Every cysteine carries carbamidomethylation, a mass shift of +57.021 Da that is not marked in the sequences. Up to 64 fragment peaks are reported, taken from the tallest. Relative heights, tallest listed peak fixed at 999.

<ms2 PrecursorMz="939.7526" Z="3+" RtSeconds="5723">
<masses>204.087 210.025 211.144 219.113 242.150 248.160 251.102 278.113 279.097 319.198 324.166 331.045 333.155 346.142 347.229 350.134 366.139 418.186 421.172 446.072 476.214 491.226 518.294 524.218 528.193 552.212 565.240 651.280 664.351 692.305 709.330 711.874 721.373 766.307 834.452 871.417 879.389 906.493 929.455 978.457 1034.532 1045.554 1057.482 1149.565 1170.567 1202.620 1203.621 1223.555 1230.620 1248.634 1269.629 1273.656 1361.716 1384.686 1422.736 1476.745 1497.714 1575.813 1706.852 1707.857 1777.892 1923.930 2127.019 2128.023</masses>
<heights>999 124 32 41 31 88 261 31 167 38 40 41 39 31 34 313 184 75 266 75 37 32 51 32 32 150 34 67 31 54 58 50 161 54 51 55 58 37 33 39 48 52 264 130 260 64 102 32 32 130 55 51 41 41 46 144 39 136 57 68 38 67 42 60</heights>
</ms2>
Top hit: DYAAMVDIVDEAIGN[Glycan:HexNAc2Hex3]VTK at M+1
Confidence in the match: 90%
Backbone bonds with an ion: 11 of 17; Measured neutral mass: 2816.236 Da (M+1 peak); Order not shown by the fragments: D1-Y2, D10-I13, G14-N15, T17-K18
Peak annotations:
y2 248.160
y3 347.229
y5 518.294
y10 1045.554
y12 1273.656
b2 279.097
b3 350.134
b4 421.172
b5 552.212
b6 651.280
b7 766.307
b8 879.389
b9 978.457
y9-NH3 929.455
a2 251.102
a5 524.218
HexNAc oxonium 204.087
HexHexNAc oxonium 366.139
Hex2HexNAc oxonium 528.193
Y0 1923.930
Y1 2127.019
internal AIG 242.150
internal MVD 346.142
Y1 isotope 2128.023

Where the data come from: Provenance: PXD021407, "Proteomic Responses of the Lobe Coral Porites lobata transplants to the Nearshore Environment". The specimen is from Porites lobata. Experimental condition: material: coral fragment; extract: host S9 post-mitochondrial protein fraction, tryptic digest. Cleavage enzyme: trypsin. Spectra from Q Exactive, fragmentation method HCD.